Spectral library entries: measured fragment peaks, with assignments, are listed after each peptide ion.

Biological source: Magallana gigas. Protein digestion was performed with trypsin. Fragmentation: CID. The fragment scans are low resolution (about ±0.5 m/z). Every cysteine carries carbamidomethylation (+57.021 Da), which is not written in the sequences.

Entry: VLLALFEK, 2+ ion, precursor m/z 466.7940
Mz 720.50 | ab 9999 | annotation y6
Mz 721.49 | ab 3227 | annotation y6 isotope
Mz 213.17 | ab 2605 | annotation b2
Mz 607.40 | ab 1875 | annotation y5
Mz 185.14 | ab 1778 | annotation a2
Mz 457.67 | ab 750
Mz 706.44 | ab 743
Mz 536.31 | ab 638 | annotation y4
Mz 326.32 | ab 581 | annotation b3
Mz 449.31 | ab 543
Mz 608.39 | ab 529 | annotation y5 isotope
Mz 439.43 | ab 464
Mz 448.23 | ab 401
Mz 423.29 | ab 390 | annotation y3
Mz 718.41 | ab 384
Mz 397.39 | ab 375 | annotation b4
Mz 642.42 | ab 370
Mz 833.57 | ab 326 | annotation y7
Mz 396.30 | ab 321
Mz 510.39 | ab 312 | annotation b5
Mz 214.18 | ab 300
Mz 707.44 | ab 297
Mz 577.95 | ab 294
Mz 458.37 | ab 274
Mz 360.57 | ab 270
Mz 281.28 | ab 254
Mz 333.81 | ab 248
Mz 460.40 | ab 229
Mz 442.19 | ab 228
Mz 186.16 | ab 221
Mz 445.48 | ab 214
Mz 537.35 | ab 208 | annotation y4 isotope
Mz 450.40 | ab 203
Mz 452.64 | ab 190
Mz 199.17 | ab 189
Mz 539.91 | ab 189
Mz 455.07 | ab 188
Mz 719.48 | ab 185
Mz 424.18 | ab 178
Mz 599.06 | ab 175
Mz 438.29 | ab 174
Mz 786.66 | ab 165
Mz 451.43 | ab 163
Mz 454.24 | ab 161
Mz 498.94 | ab 160
Mz 227.22 | ab 154
Mz 401.31 | ab 151
Mz 418.64 | ab 149
Mz 492.15 | ab 147
Mz 507.50 | ab 144
Mz 571.36 | ab 138
Mz 834.56 | ab 138 | annotation y7 isotope
Mz 666.50 | ab 135
Mz 717.44 | ab 131
Mz 529.04 | ab 130
Mz 546.50 | ab 130
Mz 560.22 | ab 129
Mz 422.25 | ab 128
Mz 417.50 | ab 128
Mz 429.01 | ab 123
Mz 353.28 | ab 120
Mz 520.22 | ab 119
Mz 288.37 | ab 117
Mz 593.44 | ab 117
Chance of being right: 0.99

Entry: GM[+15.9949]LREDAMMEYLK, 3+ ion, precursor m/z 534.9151
Mz 645.59 | ab 9999
Mz 683.39 | ab 8007 | annotation y5
Mz 525.47 | ab 5834
Mz 700.03 | ab 5429 | annotation y11 2+
Mz 644.71 | ab 5400
Mz 422.90 | ab 5117
Mz 517.27 | ab 5117 | annotation b9-H2O 2+
Mz 516.19 | ab 3872 | annotation y12 3+
Mz 611.53 | ab 3855
Mz 552.30 | ab 3542 | annotation y4
Mz 478.51 | ab 3535
Mz 526.31 | ab 3501
Mz 672.49 | ab 3110 | annotation b11 2+
Mz 407.77 | ab 3012 | annotation y6 2+
Mz 460.69 | ab 3010 | annotation b8 2+
Mz 814.34 | ab 2844 | annotation y6
Mz 513.64 | ab 2634
Mz 789.39 | ab 2588 | annotation b7
Mz 806.50 | ab 2430
Mz 451.83 | ab 2394 | annotation b8-H2O 2+
Mz 742.10 | ab 2098
Mz 479.82 | ab 2041
Mz 678.44 | ab 1961
Mz 612.21 | ab 1947
Mz 518.30 | ab 1881
Mz 684.37 | ab 1842 | annotation y5 isotope
Mz 523.24 | ab 1687
Mz 395.41 | ab 1650 | annotation b7 2+
Mz 920.32 | ab 1566 | annotation b8
Mz 461.34 | ab 1546
Mz 638.18 | ab 1507
Mz 488.11 | ab 1457
Mz 671.62 | ab 1383
Mz 440.23 | ab 1290
Mz 579.30 | ab 1258
Mz 524.24 | ab 1240
Mz 728.69 | ab 1232
Mz 342.47 | ab 1229
Mz 519.14 | ab 1163
Mz 430.36 | ab 1141
Mz 420.29 | ab 1116
Mz 807.43 | ab 1112
Mz 502.01 | ab 1110
Mz 386.36 | ab 1106 | annotation b7-H2O 2+
Mz 484.30 | ab 1097
Mz 663.46 | ab 1058 | annotation b11-H2O 2+
Mz 639.22 | ab 1042
Mz 790.35 | ab 1033 | annotation b7 isotope
Mz 729.50 | ab 1028
Mz 363.43 | ab 1006
Mz 499.20 | ab 980
Mz 437.14 | ab 978
Mz 815.42 | ab 973 | annotation y6 isotope
Mz 590.51 | ab 956
Mz 413.65 | ab 939
Mz 591.53 | ab 929
Mz 679.48 | ab 871
Mz 605.80 | ab 832
Mz 262.21 | ab 831
Mz 921.49 | ab 803 | annotation b8 isotope
Mz 643.24 | ab 792 | annotation y10 2+
Mz 234.15 | ab 779
Mz 528.11 | ab 774
Mz 646.64 | ab 773
Chance of being right: 0.99

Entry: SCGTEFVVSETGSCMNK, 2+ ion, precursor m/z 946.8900
Mz 1013.37 | ab 9999 | annotation y9
Mz 1112.44 | ab 7421 | annotation y10
Mz 1014.36 | ab 3530 | annotation y9 isotope
Mz 797.35 | ab 3413 | annotation y7
Mz 763.37 | ab 2885 | annotation b7-H2O
Mz 1113.48 | ab 2807 | annotation y10 isotope
Mz 880.39 | ab 2783 | annotation b8
Mz 862.38 | ab 2668 | annotation b8-H2O
Mz 1211.50 | ab 2607 | annotation y11
Mz 696.31 | ab 2494 | annotation y6
Mz 926.41 | ab 2419 | annotation y8
Mz 929.56 | ab 2275
Mz 928.69 | ab 2168
Mz 781.39 | ab 1950 | annotation b7
Mz 927.48 | ab 1639 | annotation y8 isotope
Mz 664.23 | ab 1621 | annotation b6-H2O
Mz 1212.50 | ab 1477 | annotation y11 isotope
Mz 1358.59 | ab 1445 | annotation y12
Mz 915.95 | ab 1138
Mz 798.38 | ab 1050 | annotation y7 isotope
Mz 863.39 | ab 998 | annotation b8-H2O isotope
Mz 881.44 | ab 939 | annotation b8 isotope
Mz 639.25 | ab 837 | annotation y5
Mz 1078.43 | ab 800 | annotation b10-H2O
Mz 1359.56 | ab 789 | annotation y12 isotope
Mz 1179.40 | ab 767 | annotation b11-H2O
Mz 745.31 | ab 763
Mz 844.36 | ab 753
Mz 517.21 | ab 735 | annotation b5-H2O
Mz 924.67 | ab 732
Mz 697.31 | ab 713 | annotation y6 isotope
Mz 1096.48 | ab 713 | annotation b10
Mz 920.64 | ab 708
Mz 995.44 | ab 703 | annotation y9-H2O
Mz 764.37 | ab 687 | annotation b7-H2O isotope
Mz 925.44 | ab 685
Mz 1094.44 | ab 676 | annotation y10-H2O
Mz 930.77 | ab 630
Mz 936.16 | ab 629
Mz 682.18 | ab 608 | annotation b6
Mz 646.38 | ab 560
Mz 552.30 | ab 557 | annotation y4
Mz 996.41 | ab 557
Mz 937.72 | ab 553
Mz 938.43 | ab 550
Mz 1487.69 | ab 543 | annotation y13
Mz 782.34 | ab 534 | annotation b7 isotope
Mz 665.42 | ab 521 | annotation b6-H2O isotope
Mz 979.53 | ab 498
Mz 852.45 | ab 494 | annotation a8
Mz 1145.70 | ab 473
Mz 535.23 | ab 459
Mz 1746.87 | ab 457
Mz 835.41 | ab 431
Mz 934.33 | ab 428
Mz 877.59 | ab 421
Mz 1197.49 | ab 418 | annotation b11
Mz 967.46 | ab 416 | annotation b9
Mz 1323.59 | ab 398 | annotation b13-H2O
Mz 746.43 | ab 393
Mz 1747.81 | ab 388
Mz 1645.64 | ab 381 | annotation y15
Mz 1079.45 | ab 377
Mz 883.81 | ab 376
Chance of being right: 0.99